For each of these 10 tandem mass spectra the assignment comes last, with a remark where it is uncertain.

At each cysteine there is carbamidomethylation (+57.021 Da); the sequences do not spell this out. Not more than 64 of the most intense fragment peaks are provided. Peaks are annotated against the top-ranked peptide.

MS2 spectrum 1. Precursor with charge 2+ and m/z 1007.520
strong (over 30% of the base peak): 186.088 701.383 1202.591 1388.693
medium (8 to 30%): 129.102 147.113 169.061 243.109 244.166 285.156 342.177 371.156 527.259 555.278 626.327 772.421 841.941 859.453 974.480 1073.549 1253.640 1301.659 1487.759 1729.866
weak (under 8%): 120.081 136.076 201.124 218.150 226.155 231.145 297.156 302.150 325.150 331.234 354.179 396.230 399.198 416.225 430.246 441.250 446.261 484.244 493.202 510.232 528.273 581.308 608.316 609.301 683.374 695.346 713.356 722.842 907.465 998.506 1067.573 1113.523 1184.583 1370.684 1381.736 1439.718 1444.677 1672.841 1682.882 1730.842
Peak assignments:
y2: 244.166
y16^2: 841.941
y12: 1253.640
y1-H2O: 129.102
y1: 147.113
y10: 1067.573
prec-H2O^2: 998.506
y13: 1381.736
y17^2: 907.465
b2: 201.124
y2-H2O: 226.155
y16: 1682.882
b14: 1444.677
b14^2: 722.842
immonium F: 120.081
Call: ISMPGFKGEGPEVDVNLPK, very likely, 90%
PTMs: none | Elemental formula: C90H144N22O28S | Calculated mass: 2013.0241 Da | Share of listed intensity explained: 17% | Protein match: Neuroblast differentiation-associated protein AHNAK (AHNAK, Q09666) | Organism: Homo sapiens | Residues whose order the peaks leave open: I1-S2, P4-F6, G8-E9, G10-D14, V15-L17

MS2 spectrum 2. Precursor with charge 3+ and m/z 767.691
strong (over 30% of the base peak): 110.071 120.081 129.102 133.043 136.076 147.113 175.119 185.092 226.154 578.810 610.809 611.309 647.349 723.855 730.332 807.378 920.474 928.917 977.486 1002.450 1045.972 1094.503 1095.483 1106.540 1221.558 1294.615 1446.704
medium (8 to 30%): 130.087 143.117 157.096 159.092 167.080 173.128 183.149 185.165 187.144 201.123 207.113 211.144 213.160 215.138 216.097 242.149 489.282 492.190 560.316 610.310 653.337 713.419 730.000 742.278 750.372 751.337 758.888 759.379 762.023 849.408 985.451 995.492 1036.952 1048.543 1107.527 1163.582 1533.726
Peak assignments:
immonium Y: 136.076
y1: 175.119
y7: 807.378
immonium F: 120.081
y18^2: 1045.972
y9: 977.486
y13^2: 723.855
y6: 647.349
y19^2: 1094.503
y19^3 isotope: 730.332
y11: 1221.558
y13: 1446.704
internal PS: 185.092
y16^2: 928.917
immonium C(cam): 133.043
y17^2: 1002.450
y10: 1106.540
internal PK: 226.154
y8: 920.474
a2: 183.149
internal PS-CO: 157.096
y19^3: 730.000
b2: 211.144
y5: 560.316
y14: 1533.726
internal PSFC: 492.190
internal VT: 201.123
internal PS-H2O: 167.080
internal VT-CO: 173.128
y4: 489.282
prec-NH3^3: 762.023
y18-H2O^2: 1036.952
Call: IPSFCYSPKDEGLCSANVTR, near certain, 99%
PTMs: only the fixed ones | Elemental formula: C98H153N27O33S2 | Calculated mass: 2300.0566 Da | Share of listed intensity explained: 59% | Protein match: Tissue factor pathway inhibitor 2 (TFPI2, P48307) | Organism: Homo sapiens | Residues whose order the peaks leave open: C5-Y6, P8-K9, N17-T19

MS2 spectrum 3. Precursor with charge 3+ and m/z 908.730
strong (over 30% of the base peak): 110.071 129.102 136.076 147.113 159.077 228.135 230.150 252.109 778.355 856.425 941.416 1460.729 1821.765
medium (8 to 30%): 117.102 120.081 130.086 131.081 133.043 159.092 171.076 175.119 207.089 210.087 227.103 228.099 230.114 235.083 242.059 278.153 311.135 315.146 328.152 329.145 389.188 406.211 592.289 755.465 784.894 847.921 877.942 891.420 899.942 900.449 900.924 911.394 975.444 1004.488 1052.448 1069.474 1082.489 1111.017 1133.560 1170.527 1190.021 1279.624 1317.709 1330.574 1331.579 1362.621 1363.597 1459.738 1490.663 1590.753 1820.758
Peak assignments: no assignments
Call: not identified

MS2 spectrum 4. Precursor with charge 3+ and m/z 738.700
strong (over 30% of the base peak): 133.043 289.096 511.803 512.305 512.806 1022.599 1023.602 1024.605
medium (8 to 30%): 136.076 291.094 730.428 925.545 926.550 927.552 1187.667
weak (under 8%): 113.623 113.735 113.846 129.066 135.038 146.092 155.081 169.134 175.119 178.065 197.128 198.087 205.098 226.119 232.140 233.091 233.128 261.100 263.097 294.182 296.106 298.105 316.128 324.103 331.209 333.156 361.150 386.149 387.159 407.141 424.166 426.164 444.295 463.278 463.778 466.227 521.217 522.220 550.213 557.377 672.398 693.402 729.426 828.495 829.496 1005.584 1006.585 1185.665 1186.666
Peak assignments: no assignments
Call: none found

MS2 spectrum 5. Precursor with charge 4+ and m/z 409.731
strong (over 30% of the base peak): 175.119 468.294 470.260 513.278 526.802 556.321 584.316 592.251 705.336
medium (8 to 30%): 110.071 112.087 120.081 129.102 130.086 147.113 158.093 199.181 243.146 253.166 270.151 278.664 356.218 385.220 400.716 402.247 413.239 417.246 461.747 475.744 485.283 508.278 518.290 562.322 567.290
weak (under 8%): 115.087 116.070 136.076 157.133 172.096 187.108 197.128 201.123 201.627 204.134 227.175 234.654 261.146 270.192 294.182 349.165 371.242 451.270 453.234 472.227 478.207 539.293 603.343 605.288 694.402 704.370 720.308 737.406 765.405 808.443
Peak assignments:
y8^2: 470.260
y1: 175.119
b5: 584.316
y4: 468.294
a5: 556.321
b4: 513.278
y9^2: 526.802
y7^2: 413.239
y8-NH3^2: 461.747
b3: 385.220
b5-NH3: 567.290
y1-NH3: 158.093
b2-NH3: 253.166
y10^2: 562.322
y13^3: 508.278
immonium R-NH3: 112.087
a4: 485.283
y6^2: 356.218
y9-NH3^2: 518.290
y6-NH3: 694.402
internal PPV: 294.182
internal PV: 197.128
y3: 371.242
internal NNSR: 472.227
y4-NH3: 451.270
b2: 270.192
y7-NH3: 808.443
Call: IRDQALNNSRPPVR, near certain, 99%
PTMs: none | Elemental formula: C68H118N26O21 | Calculated mass: 1634.8965 Da | Share of listed intensity explained: 57% | Protein match: Isoform 3 of Dystonin (DST, Q03001-3) | Organism: Homo sapiens | Residues whose order the peaks leave open: S9-R10, P12-V13

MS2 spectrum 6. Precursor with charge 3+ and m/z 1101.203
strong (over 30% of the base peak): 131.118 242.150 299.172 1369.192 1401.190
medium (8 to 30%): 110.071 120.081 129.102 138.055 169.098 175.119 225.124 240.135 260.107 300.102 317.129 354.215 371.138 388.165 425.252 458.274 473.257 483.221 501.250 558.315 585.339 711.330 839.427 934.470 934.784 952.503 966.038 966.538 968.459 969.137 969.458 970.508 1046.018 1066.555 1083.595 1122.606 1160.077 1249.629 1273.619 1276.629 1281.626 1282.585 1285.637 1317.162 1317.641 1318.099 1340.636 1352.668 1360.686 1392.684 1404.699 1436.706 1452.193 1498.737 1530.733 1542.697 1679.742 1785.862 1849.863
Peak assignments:
y25^2: 1401.190
y25-CH4SO^2: 1369.192
b3: 299.172
b2: 242.150
y1: 175.119
y28^2: 1530.733
y22^2: 1281.626
internal QGMA: 388.165
y25-NH3^2: 1392.684
y26^2: 1436.706
y26-CH4SO^2: 1404.699
y28-CH4SO^2: 1498.737
y10: 1340.636
b2-NH3: 225.124
internal GMA: 260.107
y12: 1542.697
internal QGM: 317.129
a5: 473.257
y15-CH4SO: 1785.862
y10-CH4SO: 1276.629
y17^2: 1046.018
y15: 1849.863
immonium H: 110.071
y19^2: 1160.077
y13: 1679.742
y24^2: 1352.668
b5: 501.250
internal APA: 240.135
internal PAAGAD: 483.221
y22-CH4SO^2: 1249.629
immonium F: 120.081
Call: LQGMAPAAGADLDKIGLHSDSQEELWM[+15.9949]FVR, very likely, 90%
PTMs: oxidation on M27 | Elemental formula: C144H225N39O46S2 | Calculated mass: 3300.5907 Da | Share of listed intensity explained: 57% | Protein match: Collagen alpha-1(XVII) chain (COL17A1, Q9UMD9) | Organism: Homo sapiens | Residues whose order the peaks leave open: L1-Q2, G9-D11, L12-D13, K14-I15, G16-L17, S19-D20, S21-V29

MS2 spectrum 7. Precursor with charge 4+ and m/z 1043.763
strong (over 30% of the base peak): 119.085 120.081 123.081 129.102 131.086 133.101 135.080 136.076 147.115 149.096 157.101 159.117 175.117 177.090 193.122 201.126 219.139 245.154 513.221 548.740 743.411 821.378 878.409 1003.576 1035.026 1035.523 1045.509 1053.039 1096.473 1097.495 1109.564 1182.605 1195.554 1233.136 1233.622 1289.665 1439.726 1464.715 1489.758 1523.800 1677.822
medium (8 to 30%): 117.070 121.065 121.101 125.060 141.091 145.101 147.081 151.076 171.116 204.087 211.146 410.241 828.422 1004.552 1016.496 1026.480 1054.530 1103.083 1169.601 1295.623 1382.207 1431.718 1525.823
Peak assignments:
b10: 1096.473
y21^2: 1233.136
b9^2: 513.221
b7: 821.378
b11: 1195.554
b10^2: 548.740
y20^2: 1182.605
immonium Y: 136.076
y18^2: 1053.039
y1-H2O: 129.102
y1: 147.115
y22^2: 1289.665
b8: 878.409
y25^2: 1439.726
y13-NH3: 1525.823
y24^2: 1382.207
Call: DASRDYIGM[+15.9949]AVVDGQLTCVYNLGDREAELQVDQILTK, very likely, 90%
PTMs: oxidation on M9 | Elemental formula: C177H287N49O63S2 | Calculated mass: 4171.0202 Da | Share of listed intensity explained: 28% | Protein match: Laminin subunit alpha-3 (LAMA3, Q16787) | Organism: Homo sapiens | Residues whose order the peaks leave open: D1-I7, G14-Q15, C18-V19, Y20-T36

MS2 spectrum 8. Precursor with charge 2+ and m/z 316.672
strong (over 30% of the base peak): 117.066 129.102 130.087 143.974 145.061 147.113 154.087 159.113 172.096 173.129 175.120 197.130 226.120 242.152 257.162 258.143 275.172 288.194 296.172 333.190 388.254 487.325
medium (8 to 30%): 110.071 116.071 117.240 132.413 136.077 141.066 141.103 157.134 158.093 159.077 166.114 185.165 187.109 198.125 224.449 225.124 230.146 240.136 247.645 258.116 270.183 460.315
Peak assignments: no assignments
Call: unidentified

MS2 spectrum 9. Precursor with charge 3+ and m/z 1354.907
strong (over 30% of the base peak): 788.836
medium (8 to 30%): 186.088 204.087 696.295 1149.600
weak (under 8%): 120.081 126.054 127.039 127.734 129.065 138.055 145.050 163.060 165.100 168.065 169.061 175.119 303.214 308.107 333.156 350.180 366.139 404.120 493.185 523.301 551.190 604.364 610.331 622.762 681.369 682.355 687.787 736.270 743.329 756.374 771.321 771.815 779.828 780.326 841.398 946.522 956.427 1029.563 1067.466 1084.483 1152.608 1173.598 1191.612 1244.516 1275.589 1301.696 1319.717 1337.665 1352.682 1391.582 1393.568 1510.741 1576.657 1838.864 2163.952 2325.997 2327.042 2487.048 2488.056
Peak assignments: no assignments
Call: no reliable match

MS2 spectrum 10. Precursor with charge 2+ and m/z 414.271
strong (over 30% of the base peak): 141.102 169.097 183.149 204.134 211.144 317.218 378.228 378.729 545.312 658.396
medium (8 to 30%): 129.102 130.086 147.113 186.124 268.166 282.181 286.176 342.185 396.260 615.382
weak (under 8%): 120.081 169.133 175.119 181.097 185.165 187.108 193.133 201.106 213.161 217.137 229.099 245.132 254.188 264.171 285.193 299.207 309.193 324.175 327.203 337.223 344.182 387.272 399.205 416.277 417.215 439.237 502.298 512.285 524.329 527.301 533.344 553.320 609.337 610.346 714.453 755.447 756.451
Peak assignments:
y5: 615.382
a2: 185.165
y4: 502.298
y3: 387.272
y1: 175.119
y6: 714.453
b2: 213.161
Call: LVIDVIR, likely, 70%

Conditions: Organism: Homo sapiens. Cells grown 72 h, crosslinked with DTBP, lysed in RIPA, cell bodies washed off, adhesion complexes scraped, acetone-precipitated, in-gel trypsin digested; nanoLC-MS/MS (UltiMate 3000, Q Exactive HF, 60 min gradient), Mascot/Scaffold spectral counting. Recorded for this sample: material: integrin adhesion complexes from keratinocytes; time: 72 h culture; extract: DTBP-crosslinked integrin adhesion complex isolation, in-gel trypsin digestion. Proteins were proteolysed with trypsin. Analysis was carried out on Q Exactive HF.